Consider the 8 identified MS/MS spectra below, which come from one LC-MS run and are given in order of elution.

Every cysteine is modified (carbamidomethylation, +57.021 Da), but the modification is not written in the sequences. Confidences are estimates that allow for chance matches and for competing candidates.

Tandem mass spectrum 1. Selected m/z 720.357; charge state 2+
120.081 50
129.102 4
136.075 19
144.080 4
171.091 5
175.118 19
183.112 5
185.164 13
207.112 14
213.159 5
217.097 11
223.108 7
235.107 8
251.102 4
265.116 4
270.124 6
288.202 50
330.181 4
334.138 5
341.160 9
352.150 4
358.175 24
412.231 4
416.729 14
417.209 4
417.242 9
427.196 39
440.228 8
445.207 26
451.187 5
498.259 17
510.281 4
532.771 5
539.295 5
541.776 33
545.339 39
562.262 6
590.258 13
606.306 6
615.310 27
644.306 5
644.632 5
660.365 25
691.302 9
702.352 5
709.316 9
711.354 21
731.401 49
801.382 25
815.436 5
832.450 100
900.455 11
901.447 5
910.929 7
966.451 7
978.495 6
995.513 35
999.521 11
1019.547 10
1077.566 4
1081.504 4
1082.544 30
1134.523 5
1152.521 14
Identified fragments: 175.118 = y1; 288.202 = y2; 417.242 = y3; 545.339 = y4; 660.365 = y5; 731.401 = y6; 832.450 = y7; 416.729 = y7²⁺; 995.513 = y8; 498.259 = y8²⁺; 1082.544 = y9; 541.776 = y9²⁺; 615.310 = y10²⁺; 358.175 = b3; 445.207 = b4; 709.316 = b6; 1152.521 = b10; 978.495 = y8-NH3; 532.771 = y9-H2O²⁺; 606.306 = y10-H2O²⁺; 427.196 = b4-H2O; 590.258 = b5-H2O; 691.302 = b6-H2O; 183.112 = a2; 330.181 = a3; 417.209 = a4; 711.354 = precursor-H2O²⁺; 207.112 = int FS-CO; 217.097 = int FS-H2O; 223.108 = int SY-CO; 235.107 = int FS; 251.102 = int SY; 265.116 = int YT; 334.138 = int SYT-H2O; 352.150 = int SYT; 120.081 = imm(F); 136.075 = imm(Y)
Possible peptides:
1. [-17.0265]-QVFSYTADKEIR [0.99]
Matched intensity: 80%
Protein match: Polypeptide N-acetylgalactosaminyltransferase 13 (GALNT13, Q8IUC8)

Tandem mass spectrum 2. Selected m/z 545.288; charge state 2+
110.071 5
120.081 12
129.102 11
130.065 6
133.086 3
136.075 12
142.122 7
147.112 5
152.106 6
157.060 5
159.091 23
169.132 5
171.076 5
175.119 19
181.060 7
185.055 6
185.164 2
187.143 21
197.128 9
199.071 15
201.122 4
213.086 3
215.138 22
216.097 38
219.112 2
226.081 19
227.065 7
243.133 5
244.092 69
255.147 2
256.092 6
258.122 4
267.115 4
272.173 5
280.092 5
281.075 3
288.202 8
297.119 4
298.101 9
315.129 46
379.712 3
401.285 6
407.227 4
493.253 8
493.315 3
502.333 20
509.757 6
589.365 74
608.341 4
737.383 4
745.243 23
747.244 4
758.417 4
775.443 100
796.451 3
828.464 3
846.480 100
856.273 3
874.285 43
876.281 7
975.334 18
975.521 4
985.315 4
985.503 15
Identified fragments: 175.119 = y1; 288.202 = y2; 401.285 = y3; 502.333 = y4; 589.365 = y5; 775.443 = y6; 846.480 = y7; 975.521 = y8; 244.092 = b2; 315.129 = b3; 758.417 = y6-NH3; 379.712 = y6-NH3²⁺; 828.464 = y7-H2O; 226.081 = b2-H2O; 227.065 = b2-NH3; 297.119 = b3-H2O; 298.101 = b3-NH3; 216.097 = a2; 187.143 = int TL-CO; 197.128 = int TL-H2O; 215.138 = int TL; 258.122 = int AW; 159.091 = imm(W)
Possible peptides:
1. NEAWSTLLR [0.99]
Matched intensity: 67%

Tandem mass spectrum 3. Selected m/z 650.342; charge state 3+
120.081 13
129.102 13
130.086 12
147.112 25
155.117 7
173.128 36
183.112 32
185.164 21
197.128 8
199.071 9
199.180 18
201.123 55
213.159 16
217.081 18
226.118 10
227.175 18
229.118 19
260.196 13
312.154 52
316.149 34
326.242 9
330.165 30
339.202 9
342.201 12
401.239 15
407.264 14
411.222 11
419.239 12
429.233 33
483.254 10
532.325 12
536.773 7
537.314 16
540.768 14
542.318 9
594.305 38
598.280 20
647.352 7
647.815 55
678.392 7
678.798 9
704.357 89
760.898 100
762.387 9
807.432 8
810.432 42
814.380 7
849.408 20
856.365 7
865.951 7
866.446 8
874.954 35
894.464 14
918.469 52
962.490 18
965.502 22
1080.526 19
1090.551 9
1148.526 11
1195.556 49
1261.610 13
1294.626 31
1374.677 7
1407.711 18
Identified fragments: 147.112 = y1; 260.196 = y2; 407.264 = y3; 678.392 = y5; 807.432 = y6; 894.464 = y7; 965.502 = y8; 483.254 = y8²⁺; 1080.526 = y9; 540.768 = y9²⁺; 1195.556 = y10; 598.280 = y10²⁺; 1294.626 = y11; 647.815 = y11²⁺; 1407.711 = y12; 704.357 = y12²⁺; 760.898 = y13²⁺; 810.432 = y14²⁺; 874.954 = y15²⁺; 918.469 = y16²⁺; 201.123 = b2; 330.165 = b3; 429.233 = b4; 542.318 = b5; 129.102 = y1-H2O; 130.086 = y1-NH3; 865.951 = y15-H2O²⁺; 866.446 = y15-NH3²⁺; 183.112 = b2-H2O; 312.154 = b3-H2O; 411.222 = b4-H2O; 173.128 = a2; 401.239 = a4; 185.164 = int VI-CO; 199.071 = int SE-H2O; 199.180 = int IL-CO; 213.159 = int VI; 217.081 = int SE; 227.175 = int IL; 229.118 = int EV; 316.149 = int SEV; 326.242 = int VIL; 342.201 = int EVI; 120.081 = imm(F)
Possible peptides:
1. LSEVILVDDASERDFLK [0.99]
Matched intensity: 83%
Protein match: Polypeptide N-acetylgalactosaminyltransferase 13 (GALNT13, Q8IUC8)

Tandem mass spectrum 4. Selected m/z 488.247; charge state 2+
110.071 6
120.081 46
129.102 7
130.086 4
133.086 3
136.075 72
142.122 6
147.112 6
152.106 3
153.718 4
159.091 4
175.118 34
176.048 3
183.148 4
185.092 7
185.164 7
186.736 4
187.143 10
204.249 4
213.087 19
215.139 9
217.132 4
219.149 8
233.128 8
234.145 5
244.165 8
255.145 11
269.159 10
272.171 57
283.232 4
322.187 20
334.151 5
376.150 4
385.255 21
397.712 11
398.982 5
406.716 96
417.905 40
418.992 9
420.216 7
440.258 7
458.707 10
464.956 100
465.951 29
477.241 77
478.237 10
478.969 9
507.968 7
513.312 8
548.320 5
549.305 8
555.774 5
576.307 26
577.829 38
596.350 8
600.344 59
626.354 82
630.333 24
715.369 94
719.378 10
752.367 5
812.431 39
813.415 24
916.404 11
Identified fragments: 175.118 = y1; 272.171 = y2; 385.255 = y3; 513.312 = y4; 600.344 = y5; 715.369 = y6; 812.431 = y7; 406.716 = y7²⁺; 376.150 = b3; 255.145 = y2-NH3; 397.712 = y7-H2O²⁺; 233.128 = a2; 136.075 = imm(Y)
Possible peptides:
1. YPDSQIPR [0.99]
Matched intensity: 40%

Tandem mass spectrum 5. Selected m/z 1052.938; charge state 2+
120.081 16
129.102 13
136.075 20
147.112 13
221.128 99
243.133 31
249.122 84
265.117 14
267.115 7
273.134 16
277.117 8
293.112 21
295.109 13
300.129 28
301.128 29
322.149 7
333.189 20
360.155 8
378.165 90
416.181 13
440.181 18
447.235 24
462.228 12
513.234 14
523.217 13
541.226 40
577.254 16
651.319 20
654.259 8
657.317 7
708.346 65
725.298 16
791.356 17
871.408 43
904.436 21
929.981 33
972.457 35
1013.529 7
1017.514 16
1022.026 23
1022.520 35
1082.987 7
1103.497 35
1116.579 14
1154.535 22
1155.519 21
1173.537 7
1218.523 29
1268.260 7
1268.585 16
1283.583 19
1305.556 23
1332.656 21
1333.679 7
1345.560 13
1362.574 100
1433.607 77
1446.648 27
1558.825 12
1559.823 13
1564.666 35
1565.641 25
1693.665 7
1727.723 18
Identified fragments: 147.112 = y1; 333.189 = y2; 447.235 = y3; 651.319 = y5; 708.346 = y6; 871.408 = y7; 972.457 = y8; 1103.497 = y9; 1218.523 = y10; 1305.556 = y11; 1362.574 = y12; 1433.607 = y13; 1564.666 = y14; 1727.723 = y15; 249.122 = b2; 378.165 = b3; 541.226 = b4; 129.102 = y1-H2O; 1345.560 = y12-NH3; 360.155 = b3-H2O; 523.217 = b4-H2O; 654.259 = b5-H2O; 725.298 = b6-H2O; 221.128 = a2; 513.234 = a4; 265.117 = int TY; 267.115 = int YM-CO; 273.134 = int NW-CO; 277.117 = int FE; 293.112 = int EY; 295.109 = int YM; 301.128 = int NW; 440.181 = int FEY; 120.081 = imm(F); 136.075 = imm(Y)
Possible peptides:
1. TFEYMAGSDMTYGGFNWK [0.99]
Matched intensity: 69%

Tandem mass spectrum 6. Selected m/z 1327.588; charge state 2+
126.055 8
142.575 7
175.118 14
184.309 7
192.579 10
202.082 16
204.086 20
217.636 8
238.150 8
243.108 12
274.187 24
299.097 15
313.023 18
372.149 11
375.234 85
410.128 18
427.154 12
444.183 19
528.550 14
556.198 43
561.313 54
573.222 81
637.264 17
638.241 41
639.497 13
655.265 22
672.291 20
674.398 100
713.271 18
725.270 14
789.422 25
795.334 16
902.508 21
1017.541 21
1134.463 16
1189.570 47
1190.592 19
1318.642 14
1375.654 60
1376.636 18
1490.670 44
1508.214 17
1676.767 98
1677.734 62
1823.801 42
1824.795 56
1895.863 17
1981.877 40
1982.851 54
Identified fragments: 175.118 = y1; 274.187 = y2; 375.234 = y3; 561.313 = y4; 674.398 = y5; 789.422 = y6; 902.508 = y7; 1017.541 = y8; 1189.570 = y10; 1375.654 = y12; 1490.670 = y13; 1823.801 = y16; 1981.877 = y18; 202.082 = b2; 444.183 = b4; 573.222 = b5; 672.291 = b6; 299.097 = b3-NH3; 427.154 = b4-NH3; 556.198 = b5-NH3; 655.265 = b6-NH3; 243.108 = int NQ; 372.149 = int NQE; 1824.795 = y16 isotope
Possible peptides:
1. SNNQEVSAFGEDGEGDDLDLWTVR at M+1 [0.90]
Matched intensity: 62%
Protein match: Stromal cell-derived factor 2-like protein 1 (SDF2L1, Q9HCN8)

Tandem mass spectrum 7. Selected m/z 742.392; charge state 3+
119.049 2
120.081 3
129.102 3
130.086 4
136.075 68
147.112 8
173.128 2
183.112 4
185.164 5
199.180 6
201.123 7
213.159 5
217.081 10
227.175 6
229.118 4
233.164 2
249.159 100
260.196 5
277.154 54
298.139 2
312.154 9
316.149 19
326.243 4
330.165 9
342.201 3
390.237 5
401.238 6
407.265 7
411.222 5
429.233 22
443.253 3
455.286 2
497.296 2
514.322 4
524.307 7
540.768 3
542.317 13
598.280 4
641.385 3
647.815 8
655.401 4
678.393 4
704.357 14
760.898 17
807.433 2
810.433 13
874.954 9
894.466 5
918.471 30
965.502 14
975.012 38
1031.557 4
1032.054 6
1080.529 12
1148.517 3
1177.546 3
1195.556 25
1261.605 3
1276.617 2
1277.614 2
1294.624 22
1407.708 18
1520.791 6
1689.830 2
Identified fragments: 147.112 = y1; 260.196 = y2; 407.265 = y3; 678.393 = y5; 807.433 = y6; 894.466 = y7; 965.502 = y8; 1080.529 = y9; 540.768 = y9²⁺; 1195.556 = y10; 598.280 = y10²⁺; 1294.624 = y11; 647.815 = y11²⁺; 1407.708 = y12; 704.357 = y12²⁺; 1520.791 = y13; 760.898 = y13²⁺; 810.433 = y14²⁺; 874.954 = y15²⁺; 918.471 = y16²⁺; 975.012 = y17²⁺; 1031.557 = y18²⁺; 277.154 = b2; 390.237 = b3; 129.102 = y1-H2O; 130.086 = y1-NH3; 1177.546 = y10-H2O; 1276.617 = y11-H2O; 249.159 = a2; 173.128 = int LS-CO; 183.112 = int LS-H2O; 185.164 = int VI-CO; 199.180 = int LL-CO; 201.123 = int LS; 213.159 = int VI; 217.081 = int SE; 227.175 = int LL; 229.118 = int EV; 298.139 = int SEV-H2O; 312.154 = int LSE-H2O; 316.149 = int SEV; 326.243 = int VIL; 330.165 = int LSE; 342.201 = int EVI; 429.233 = int LSEV; 455.286 = int EVIL; 120.081 = imm(F); 136.075 = imm(Y); 1032.054 = y18²⁺ isotope; 1277.614 = y11-H2O isotope
Possible peptides:
1. YLLSEVILVDDASERDFLK [0.99]
Matched intensity: 91%
Protein match: Polypeptide N-acetylgalactosaminyltransferase 13 (GALNT13, Q8IUC8)

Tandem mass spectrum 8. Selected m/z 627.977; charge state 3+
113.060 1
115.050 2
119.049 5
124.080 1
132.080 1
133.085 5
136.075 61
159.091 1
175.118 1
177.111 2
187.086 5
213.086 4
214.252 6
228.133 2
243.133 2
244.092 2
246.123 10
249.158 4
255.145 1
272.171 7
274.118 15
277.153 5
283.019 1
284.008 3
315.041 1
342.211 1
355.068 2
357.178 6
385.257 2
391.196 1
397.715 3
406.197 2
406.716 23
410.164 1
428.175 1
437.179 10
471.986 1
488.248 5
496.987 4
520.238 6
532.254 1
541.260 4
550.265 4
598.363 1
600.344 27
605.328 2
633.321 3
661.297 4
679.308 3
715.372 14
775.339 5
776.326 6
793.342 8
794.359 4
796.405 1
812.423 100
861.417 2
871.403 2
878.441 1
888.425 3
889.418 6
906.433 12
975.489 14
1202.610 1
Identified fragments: 175.118 = y1; 272.171 = y2; 385.257 = y3; 600.344 = y5; 715.372 = y6; 812.423 = y7; 406.716 = y7²⁺; 975.489 = y8; 488.248 = y8²⁺; 1202.610 = y10; 274.118 = b2; 437.179 = b3; 550.265 = b4; 679.308 = b5; 793.342 = b6; 906.433 = b7; 255.145 = y2-NH3; 532.254 = b4-H2O; 661.297 = b5-H2O; 775.339 = b6-H2O; 776.326 = b6-NH3; 888.425 = b7-H2O; 246.123 = a2; 878.441 = a7; 213.086 = int PD; 228.133 = int NI; 243.133 = int LE; 244.092 = int EN; 249.158 = int YL-CO; 277.153 = int YL; 357.178 = int LEN; 391.196 = int NIY; 406.197 = int YLE; 428.175 = int PDSQ; 520.238 = int YLEN; 541.260 = int PDSQI; 136.075 = imm(Y); 159.091 = imm(W)
Possible peptides:
1. SWYLENIYPDSQIPR at M+1 [0.90]
Matched intensity: 85%

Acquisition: The material is from Homo sapiens. Fragmentation = HCD.